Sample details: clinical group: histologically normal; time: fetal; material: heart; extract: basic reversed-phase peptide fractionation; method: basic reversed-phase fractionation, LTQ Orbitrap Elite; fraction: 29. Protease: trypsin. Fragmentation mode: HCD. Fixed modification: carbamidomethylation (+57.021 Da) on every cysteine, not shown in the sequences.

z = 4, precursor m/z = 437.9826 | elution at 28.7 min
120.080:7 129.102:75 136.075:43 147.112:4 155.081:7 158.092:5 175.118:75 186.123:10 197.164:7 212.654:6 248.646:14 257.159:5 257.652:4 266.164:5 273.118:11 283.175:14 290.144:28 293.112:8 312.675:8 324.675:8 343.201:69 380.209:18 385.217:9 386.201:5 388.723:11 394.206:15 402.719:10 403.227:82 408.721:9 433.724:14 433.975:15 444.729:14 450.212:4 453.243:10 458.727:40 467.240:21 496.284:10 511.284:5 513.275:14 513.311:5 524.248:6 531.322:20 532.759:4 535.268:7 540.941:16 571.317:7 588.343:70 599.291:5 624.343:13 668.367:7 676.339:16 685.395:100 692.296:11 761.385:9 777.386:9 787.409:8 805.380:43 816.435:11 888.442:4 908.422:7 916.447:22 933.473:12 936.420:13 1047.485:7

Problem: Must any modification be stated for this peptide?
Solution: None to report.

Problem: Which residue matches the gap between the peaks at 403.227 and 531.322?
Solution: Measured gap 128.095 versus residue mass 128.095: a match to lysine (K).

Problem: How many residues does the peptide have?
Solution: A total of 14 residues.

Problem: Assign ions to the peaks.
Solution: {"175.118": "y1", "290.144": "y2", "403.227": "y3", "531.322": "y4", "266.164": "y4^2+", "588.343": "y5", "685.395": "y6", "343.201": "y6^2+", "816.435": "y7", "408.721": "y7^2+", "540.941": "y13^3+", "513.311": "b4", "257.159": "b4^2+", "402.719": "b6^2+", "933.473": "b7", "467.240": "b7^2+", "532.759": "b8^2+", "158.092": "y1-17", "273.118": "y2-17", "385.217": "y3-18", "386.201": "y3-17", "257.652": "y4-17^2+", "571.317": "y5-17", "668.367": "y6-17", "496.284": "b4-17", "248.646": "b4-17^2+", "624.343": "b5-17", "312.675": "b5-17^2+", "787.409": "b6-17", "394.206": "b6-17^2+", "916.447": "b7-17", "458.727": "b7-17^2+", "1047.485": "b8-17", "524.248": "b8-17^2+", "433.724": "precursor-17^4+", "155.081": "internal PG", "186.123": "internal GK", "283.175": "internal PGK", "293.112": "internal YE", "511.284": "internal PGKLD", "513.275": "internal IRDQ", "136.075": "imm. Y", "433.975": "precursor-17^4+ 13C"}

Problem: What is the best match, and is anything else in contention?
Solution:
- KIRDQYEMPGKLDR | firm

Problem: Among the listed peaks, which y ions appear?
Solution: y1, y2, y3, y4, y5, y6, y7 and y13.

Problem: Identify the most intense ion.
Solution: What appears at m/z 685.395 is y6, namely the last 6 residues (PGKLDR), charge 1+.

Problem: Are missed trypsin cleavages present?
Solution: 3 missed, following K1, R3 and K11.

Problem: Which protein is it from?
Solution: Titin (TTN, Q8WZ42), residues 32932 to 32945.